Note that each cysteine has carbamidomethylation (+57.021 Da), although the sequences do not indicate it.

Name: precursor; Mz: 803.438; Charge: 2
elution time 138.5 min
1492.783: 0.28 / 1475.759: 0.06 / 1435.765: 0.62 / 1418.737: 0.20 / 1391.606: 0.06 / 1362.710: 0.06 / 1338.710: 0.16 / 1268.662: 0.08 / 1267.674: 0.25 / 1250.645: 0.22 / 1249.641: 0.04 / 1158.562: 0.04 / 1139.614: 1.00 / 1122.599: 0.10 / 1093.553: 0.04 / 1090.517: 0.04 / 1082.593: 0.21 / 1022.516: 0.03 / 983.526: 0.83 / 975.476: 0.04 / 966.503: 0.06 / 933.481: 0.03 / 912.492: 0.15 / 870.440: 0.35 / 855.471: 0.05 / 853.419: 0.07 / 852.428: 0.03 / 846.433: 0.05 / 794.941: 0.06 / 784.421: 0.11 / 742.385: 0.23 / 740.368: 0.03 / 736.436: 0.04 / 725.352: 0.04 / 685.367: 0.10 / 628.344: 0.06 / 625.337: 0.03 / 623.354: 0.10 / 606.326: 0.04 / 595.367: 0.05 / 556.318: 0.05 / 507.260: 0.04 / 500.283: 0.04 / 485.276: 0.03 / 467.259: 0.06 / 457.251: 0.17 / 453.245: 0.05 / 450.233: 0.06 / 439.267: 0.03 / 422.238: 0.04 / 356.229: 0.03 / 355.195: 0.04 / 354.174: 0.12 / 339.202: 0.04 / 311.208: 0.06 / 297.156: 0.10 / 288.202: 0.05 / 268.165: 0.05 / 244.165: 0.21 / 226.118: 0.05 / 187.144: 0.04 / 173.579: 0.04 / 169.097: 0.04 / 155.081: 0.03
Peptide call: IGPAQGVLQNQQQPK, probability 99%
PTMs: none; Explained intensity: 79%; Bonds covered: 12 of 14; From protein: Protein translocase subunit SecD (secD, A0A0V8RR60); Residues: 129-143; Order not shown by the fragments: P14-K15
Peak assignments:
ion	m/z
GP internal	155.081
PA internal	169.097
QP internal	226.118
y2	244.165
b3	268.165
PAQ internal	297.156
a4	311.208
b4	339.202
QQP internal	354.174
y3-NH3	355.195
a5	439.267
b5-NH3	450.233
PAQGV internal	453.245
b5	467.259
y4	500.283
b6-NH3	507.260
b7-NH3	606.326
b7	623.354
y5	628.344
y6-NH3	725.352
b8	736.436
y6	742.385
y7-NH3	853.419
y7	870.440
y8-NH3	966.503
y8	983.526
y9	1082.593
y10	1139.614
y11-NH3	1250.645
y11	1267.674
y12	1338.710
b13	1362.710
y13-NH3	1418.737
y13	1435.765
y14-NH3	1475.759
y14	1492.783

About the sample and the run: The specimen is from Schaalia odontolytica. Cells grown 24 h in BHI; SDS boiling, freeze-thaw and washes to purify cell walls; mutanolysin release of cell wall proteins; FASP trypsin digestion; C18 cleanup; nanoLC-MS/MS on Orbitrap Fusion. The sample: material: cell wall; medium: brain heart infusion (BHI) broth; time: 24 h growth; extract: mutanolysin-released cell wall proteins. Enzyme used for proteolysis: trypsin. Which instrument? Orbitrap Fusion.